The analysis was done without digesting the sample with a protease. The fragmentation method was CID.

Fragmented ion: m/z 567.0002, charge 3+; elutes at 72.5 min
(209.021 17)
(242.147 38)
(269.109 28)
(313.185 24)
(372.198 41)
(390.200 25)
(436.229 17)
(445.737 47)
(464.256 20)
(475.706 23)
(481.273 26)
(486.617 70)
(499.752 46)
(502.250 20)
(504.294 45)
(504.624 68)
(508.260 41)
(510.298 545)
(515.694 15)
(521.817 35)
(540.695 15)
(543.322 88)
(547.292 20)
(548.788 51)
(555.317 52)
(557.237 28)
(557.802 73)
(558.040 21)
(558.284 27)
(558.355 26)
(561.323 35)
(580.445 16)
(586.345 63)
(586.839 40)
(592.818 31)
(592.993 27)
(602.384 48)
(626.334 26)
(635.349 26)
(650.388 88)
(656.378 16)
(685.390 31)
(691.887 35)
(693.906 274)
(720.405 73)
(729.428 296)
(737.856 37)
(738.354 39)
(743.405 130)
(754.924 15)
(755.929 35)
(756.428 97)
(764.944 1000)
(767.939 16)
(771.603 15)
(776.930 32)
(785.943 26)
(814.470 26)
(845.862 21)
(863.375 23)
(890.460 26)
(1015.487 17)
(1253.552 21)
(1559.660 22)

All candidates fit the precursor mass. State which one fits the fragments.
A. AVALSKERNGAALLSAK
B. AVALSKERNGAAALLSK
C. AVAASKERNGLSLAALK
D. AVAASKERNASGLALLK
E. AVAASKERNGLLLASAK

C
Matched b and y ion counts: 6 for A, 6 for B, 14 for C, 12 for D and 12 for E.

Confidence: confident
Annotation: 242.147 b3 | 313.185 b4 | 464.256 b9++ | 486.617 y14+++ | 510.298 b6-H2O | 521.817 y10++ | 543.322 y16+++ | 561.323 precursor-NH3+++ | 586.345 y11++ | 592.818 b12++ | 602.384 y6 | 650.388 y12++ | 685.390 y13-NH3++ | 693.906 y13++ | 720.405 b15++ | 729.428 y14++ | 755.929 y15-H2O++ | 756.428 y15-NH3++ | 764.944 y15++ | 767.939 b16-H2O++ | 776.930 b16++ | 814.470 y16++